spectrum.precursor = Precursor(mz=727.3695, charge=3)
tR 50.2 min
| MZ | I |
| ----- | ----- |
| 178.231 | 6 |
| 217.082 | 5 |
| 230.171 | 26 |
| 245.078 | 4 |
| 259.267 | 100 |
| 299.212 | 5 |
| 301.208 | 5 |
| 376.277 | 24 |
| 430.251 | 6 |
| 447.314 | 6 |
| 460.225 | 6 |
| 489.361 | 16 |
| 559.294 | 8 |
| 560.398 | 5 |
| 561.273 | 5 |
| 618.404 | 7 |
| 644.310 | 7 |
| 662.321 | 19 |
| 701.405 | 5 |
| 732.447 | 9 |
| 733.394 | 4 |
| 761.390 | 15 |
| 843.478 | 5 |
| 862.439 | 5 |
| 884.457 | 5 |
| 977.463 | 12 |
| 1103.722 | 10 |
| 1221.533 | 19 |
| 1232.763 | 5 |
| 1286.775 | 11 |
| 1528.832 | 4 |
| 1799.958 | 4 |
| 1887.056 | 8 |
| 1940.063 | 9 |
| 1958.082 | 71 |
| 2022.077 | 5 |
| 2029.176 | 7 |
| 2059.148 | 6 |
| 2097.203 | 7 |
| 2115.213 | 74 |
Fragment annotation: y(1) +K(+229.16) 376.277, y(2) +L 489.361, y(3) +E 618.404, y(4) +N 732.447, b(2) +(+229.16)-DD 460.225, b(3) +T 561.273, b(4) +T 662.321, b(5) +V 761.390, b(6) +T 862.439, b(7) +D 977.463, b(9) +ED 1221.533, y(5)-NH3 843.478, b(4)-H2O 644.310, a(5) 733.394, tag ion 230.171
Sequences that fit: {"(+229.16)-DDTTVTDEDVQNELK(+229.16)": "99%"}
Molecular formula: C85[13C]8H152N20[15N]2O37; Precursor error: -1.4 ppm; Cleavages seen: 11 of 14; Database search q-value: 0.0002; Protein's organism: Bacillus subtilis
Probably co-isolated: (+229.16)-AEEM(+15.99)IEEGK(+229.16)ELAK(+229.16), 3+, precursor 727.41. Ions: b(2) 430.251, y(2) 447.314, b(3) 559.294, y(3) 560.398, y(6) 1103.722, y(7) 1232.763

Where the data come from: The sample was taken from Bacillus subtilis PY79. Conditions of this sample: strain: PY79; material: mature spores; extract: high pH reversed-phase peptide fraction; fraction: 1. The peptides result from digestion with trypsin. Tandem mass spectra were obtained on Orbitrap Fusion.